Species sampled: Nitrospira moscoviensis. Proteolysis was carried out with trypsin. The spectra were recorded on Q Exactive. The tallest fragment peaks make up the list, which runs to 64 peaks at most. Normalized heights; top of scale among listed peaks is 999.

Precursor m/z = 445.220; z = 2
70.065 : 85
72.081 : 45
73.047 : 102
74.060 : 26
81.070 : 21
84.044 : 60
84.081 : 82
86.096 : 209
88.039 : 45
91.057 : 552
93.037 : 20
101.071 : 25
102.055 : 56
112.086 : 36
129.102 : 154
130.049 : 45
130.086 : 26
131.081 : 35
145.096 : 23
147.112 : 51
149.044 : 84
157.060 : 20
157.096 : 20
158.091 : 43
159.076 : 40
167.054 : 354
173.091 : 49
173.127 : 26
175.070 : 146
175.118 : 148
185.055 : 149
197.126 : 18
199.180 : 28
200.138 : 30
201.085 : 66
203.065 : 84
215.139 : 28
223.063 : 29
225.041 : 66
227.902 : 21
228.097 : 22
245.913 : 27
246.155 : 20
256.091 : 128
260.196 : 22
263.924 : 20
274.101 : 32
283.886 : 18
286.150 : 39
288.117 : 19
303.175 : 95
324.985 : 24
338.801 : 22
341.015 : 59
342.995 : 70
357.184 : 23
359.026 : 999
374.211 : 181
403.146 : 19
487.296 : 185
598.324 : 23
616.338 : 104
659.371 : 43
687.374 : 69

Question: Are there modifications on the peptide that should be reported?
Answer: None to report.

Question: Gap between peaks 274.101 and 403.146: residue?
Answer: The gap equals 129.045 and corresponds to glutamate (E), which has a residue mass of 129.043.

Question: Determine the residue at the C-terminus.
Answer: That is arginine (R).

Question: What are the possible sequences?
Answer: DSAELAGAR
Confidence: 99%
Lower-ranked matches: none

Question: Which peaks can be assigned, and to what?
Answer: [(86.096, "immonium L/I"), (487.296, "y5"), (374.211, "y4"), (185.055, "b2-H2O"), (175.118, "y1"), (175.070, "a2"), (256.091, "b3-H2O"), (616.338, "y6"), (303.175, "y3"), (203.065, "b2"), (687.374, "y7"), (84.044, "immonium E-H2O"), (102.055, "immonium E"), (88.039, "a1"), (158.091, "y1-NH3"), (286.150, "y3-NH3"), (112.086, "immonium R-NH3"), (274.101, "b3"), (598.324, "y6-H2O"), (357.184, "y4-NH3"), (246.155, "y2"), (403.146, "b4"), (288.117, "internal SAE")]

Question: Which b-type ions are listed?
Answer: b2, b3 and b4.

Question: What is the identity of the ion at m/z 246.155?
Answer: The ion y2 accounts for m/z 246.155: the last 2 residues (AR), charge 1+.